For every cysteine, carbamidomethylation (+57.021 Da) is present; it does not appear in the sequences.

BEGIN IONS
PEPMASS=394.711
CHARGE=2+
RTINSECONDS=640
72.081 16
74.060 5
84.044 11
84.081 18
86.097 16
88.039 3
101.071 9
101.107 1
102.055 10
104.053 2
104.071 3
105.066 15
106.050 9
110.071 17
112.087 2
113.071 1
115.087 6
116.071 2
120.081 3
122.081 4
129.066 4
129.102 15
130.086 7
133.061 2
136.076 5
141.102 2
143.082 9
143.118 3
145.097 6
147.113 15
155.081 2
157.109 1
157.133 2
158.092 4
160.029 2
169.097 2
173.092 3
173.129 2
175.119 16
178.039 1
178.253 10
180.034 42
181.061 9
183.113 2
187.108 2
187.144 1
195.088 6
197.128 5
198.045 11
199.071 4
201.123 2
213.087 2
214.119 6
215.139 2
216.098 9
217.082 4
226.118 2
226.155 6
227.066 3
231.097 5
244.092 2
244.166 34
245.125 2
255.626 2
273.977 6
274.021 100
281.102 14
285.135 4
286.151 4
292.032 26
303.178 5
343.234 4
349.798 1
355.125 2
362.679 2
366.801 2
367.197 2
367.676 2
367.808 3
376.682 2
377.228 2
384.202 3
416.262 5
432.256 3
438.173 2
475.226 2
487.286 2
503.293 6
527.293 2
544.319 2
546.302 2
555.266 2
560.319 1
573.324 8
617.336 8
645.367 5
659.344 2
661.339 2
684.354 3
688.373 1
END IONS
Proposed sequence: SQETVPK
Estimated confidence: 0.50
Next best: SQTEVPK (0.35)
What each peak is for the first candidate: 72.081 = imm. V | 74.060 = imm. T | 84.044 = imm. E-H2O | 84.081 = imm. K-NH3 | 101.071 = imm. Q | 101.107 = imm. K | 102.055 = imm. E | 129.102 = y1-H2O | 130.086 = y1-NH3 | 147.113 = y1 | 199.071 = b2-NH3 | 216.098 = b2 | 226.155 = y2-H2O | 244.166 = y2 | 343.234 = y3 | 573.324 = y5 | 684.354 = y6-NH3

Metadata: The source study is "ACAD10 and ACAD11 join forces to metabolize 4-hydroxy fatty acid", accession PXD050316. Organism(s): Homo sapiens. Experimental condition: material: cell lysate affinity pull-down; extract: anti-HA pull-down. Peptides were produced with trypsin as the protease. Fragmentation by HCD; spectra measured on Orbitrap Fusion Lumos.